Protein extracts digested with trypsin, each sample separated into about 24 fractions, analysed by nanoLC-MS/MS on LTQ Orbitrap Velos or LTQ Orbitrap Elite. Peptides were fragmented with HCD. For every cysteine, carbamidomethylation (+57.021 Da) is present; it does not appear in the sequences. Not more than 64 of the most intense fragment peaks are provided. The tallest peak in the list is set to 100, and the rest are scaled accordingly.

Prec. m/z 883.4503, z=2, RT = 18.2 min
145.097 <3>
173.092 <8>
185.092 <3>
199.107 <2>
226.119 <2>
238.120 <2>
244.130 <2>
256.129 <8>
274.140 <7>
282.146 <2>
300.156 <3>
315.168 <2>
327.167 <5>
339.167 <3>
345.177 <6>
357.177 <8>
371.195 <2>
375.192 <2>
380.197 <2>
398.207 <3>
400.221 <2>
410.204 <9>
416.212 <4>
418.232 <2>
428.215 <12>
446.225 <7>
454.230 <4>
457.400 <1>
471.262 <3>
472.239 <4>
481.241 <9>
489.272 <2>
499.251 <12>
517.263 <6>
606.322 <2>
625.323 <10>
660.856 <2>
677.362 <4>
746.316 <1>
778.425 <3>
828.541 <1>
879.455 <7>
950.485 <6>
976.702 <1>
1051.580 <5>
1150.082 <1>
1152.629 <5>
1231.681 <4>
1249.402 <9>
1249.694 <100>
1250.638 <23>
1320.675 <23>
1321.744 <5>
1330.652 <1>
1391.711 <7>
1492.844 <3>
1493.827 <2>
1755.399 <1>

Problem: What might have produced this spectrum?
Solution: TATTAAPTTATTAASTTAR, 99%

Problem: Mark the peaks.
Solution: 606.32 y(6)+; 677.36 y(7)+; 879.46 y(9)+; 950.49 y(10)+; 625.32 y(13)++; 1320.68 y(14)+; 1391.71 y(15)+; 173.09 b(2)+; 274.14 b(3)+; 375.19 b(4)+; 446.23 b(5)+; 517.26 b(6)+; 256.13 b(3)-H2O+; 357.18 b(4)-H2O+; 428.22 b(5)-H2O+; 499.25 b(6)-H2O+; 145.10 a(2)+; 418.23 a(5)+; 226.12 internal TAA-H2O; 244.13 internal TAA; 282.15 internal PTT-H2O; 300.16 internal PTT; 345.18 internal ATTA; 371.20 internal APTT; 472.24 internal PTTAT

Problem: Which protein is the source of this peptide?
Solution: Mucin-like protein 1 (MUCL1, Q96DR8), residues 52 to 70.

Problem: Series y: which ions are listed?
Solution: y6, y7, y9, y10, y13, y14 and y15.

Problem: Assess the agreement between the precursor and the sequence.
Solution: The expected m/z is 883.4500, making the error +0.4 ppm.